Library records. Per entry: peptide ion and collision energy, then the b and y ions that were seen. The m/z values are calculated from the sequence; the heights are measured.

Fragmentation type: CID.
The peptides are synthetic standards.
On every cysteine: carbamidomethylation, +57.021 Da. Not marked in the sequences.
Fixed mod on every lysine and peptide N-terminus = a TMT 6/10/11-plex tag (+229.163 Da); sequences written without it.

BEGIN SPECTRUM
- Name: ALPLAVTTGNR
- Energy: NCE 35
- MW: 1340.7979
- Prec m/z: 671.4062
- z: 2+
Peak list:
274.643: 20 [y5(2+)]
301.207: 460 [b1]
346.183: 10 [y3]
414.291: 579 [b2]
447.231: 30 [y4]
511.344: 20 [b3]
521.306: 20 [y10(2+)]
548.279: 70 [y5]
624.428: 110 [b4]
647.347: 60 [y6]
695.465: 140 [b5]
718.384: 80 [y7]
794.534: 170 [b6]
831.468: 30 [y8]
895.581: 80 [b7]
928.521: 999 [y9]
996.629: 30 [b8]
1041.605: 200 [y10]
1053.651: 10 [b9]
1167.693: 60 [b10]
END SPECTRUM

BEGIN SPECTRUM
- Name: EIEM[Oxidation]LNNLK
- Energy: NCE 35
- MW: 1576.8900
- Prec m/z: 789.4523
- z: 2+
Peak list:
359.213: 250 [b1]
376.276: 874 [y1]
472.297: 250 [b2]
489.360: 125 [y2]
601.339: 500 [b3]
603.403: 125 [y3]
717.446: 375 [y4]
748.375: 999 [b4]
830.530: 125 [y5]
861.459: 125 [b5]
1089.545: 125 [b7]
1106.608: 250 [y7]
1202.629: 375 [b8]
1219.692: 125 [y8]
END SPECTRUM

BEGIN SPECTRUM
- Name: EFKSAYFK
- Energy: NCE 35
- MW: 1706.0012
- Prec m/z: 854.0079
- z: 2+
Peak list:
359.213: 120 [b1]
376.276: 230 [y1]
506.281: 60 [b2]
511.308: 40 [b5(2+)]
523.344: 290 [y2]
592.839: 110 [b6(2+)]
601.371: 90 [y6(2+)]
666.374: 130 [b7(2+)]
674.905: 999 [y7(2+)]
686.407: 220 [y3]
757.445: 160 [y4]
844.477: 320 [y5]
863.539: 210 [b3]
950.571: 100 [b4]
1021.608: 200 [b5]
1184.672: 280 [b6]
1201.734: 120 [y6]
1331.740: 240 [b7]
1348.803: 210 [y7]
END SPECTRUM

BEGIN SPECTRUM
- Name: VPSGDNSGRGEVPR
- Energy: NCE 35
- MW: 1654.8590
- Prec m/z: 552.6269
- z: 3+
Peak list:
175.119: 20 [y1]
272.172: 50 [y2]
329.239: 300 [b1]
357.206: 20 [y6(2+)]
371.240: 160 [y3]
385.717: 20 [y7(2+)]
429.233: 50 [y8(2+)]
486.254: 999 [y9(2+)]
500.283: 20 [y4]
513.323: 30 [b3]
557.304: 50 [y5]
570.345: 30 [b4]
572.279: 10 [y11(2+)]
578.799: 20 [b10(2+)]
615.795: 20 [y12(2+)]
643.320: 350 [b11(2+)]
664.321: 919 [y13(2+)]
685.372: 509 [b5]
692.855: 150 [b12(2+)]
741.381: 60 [b13(2+)]
799.415: 30 [b6]
END SPECTRUM